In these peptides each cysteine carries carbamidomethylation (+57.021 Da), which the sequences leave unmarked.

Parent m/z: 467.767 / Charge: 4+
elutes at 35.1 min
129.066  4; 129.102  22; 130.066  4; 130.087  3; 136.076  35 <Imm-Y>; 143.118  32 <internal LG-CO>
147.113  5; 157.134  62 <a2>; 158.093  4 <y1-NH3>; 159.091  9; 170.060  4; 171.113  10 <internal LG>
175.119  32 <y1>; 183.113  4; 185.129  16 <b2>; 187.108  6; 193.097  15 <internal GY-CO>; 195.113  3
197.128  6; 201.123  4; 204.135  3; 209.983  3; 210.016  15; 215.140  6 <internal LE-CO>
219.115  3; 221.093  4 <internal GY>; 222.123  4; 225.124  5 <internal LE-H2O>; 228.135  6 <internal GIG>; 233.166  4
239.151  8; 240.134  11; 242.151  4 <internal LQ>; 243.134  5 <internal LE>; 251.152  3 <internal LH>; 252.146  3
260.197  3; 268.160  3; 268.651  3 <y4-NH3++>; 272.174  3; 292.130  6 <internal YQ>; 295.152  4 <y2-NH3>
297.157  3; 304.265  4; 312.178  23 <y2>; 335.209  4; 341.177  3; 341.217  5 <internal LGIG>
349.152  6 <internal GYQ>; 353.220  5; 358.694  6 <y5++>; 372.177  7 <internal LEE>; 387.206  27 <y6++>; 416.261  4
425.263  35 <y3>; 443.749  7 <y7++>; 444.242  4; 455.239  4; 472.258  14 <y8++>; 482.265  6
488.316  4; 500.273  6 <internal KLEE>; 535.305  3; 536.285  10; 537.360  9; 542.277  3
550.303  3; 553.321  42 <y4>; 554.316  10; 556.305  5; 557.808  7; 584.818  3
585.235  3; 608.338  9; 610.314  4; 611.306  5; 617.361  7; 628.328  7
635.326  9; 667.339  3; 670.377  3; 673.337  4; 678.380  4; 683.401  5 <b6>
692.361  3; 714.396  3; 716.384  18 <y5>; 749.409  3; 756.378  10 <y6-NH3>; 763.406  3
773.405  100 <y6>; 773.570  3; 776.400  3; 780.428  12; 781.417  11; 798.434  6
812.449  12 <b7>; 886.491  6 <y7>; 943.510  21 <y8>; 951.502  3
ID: ALQKLEELGIGYQLHR
How sure: firm
Next best: none found
Calculated mass: 1867.0316 Da; Backbone bonds with an ion: 11 of 15; Organism: Toxoplasma gondii

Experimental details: Sample origin: Toxoplasma gondii GT1. Recorded for this sample: material: tachyzoites. Proteins were cut into peptides with trypsin. The peptides were measured on Q Exactive.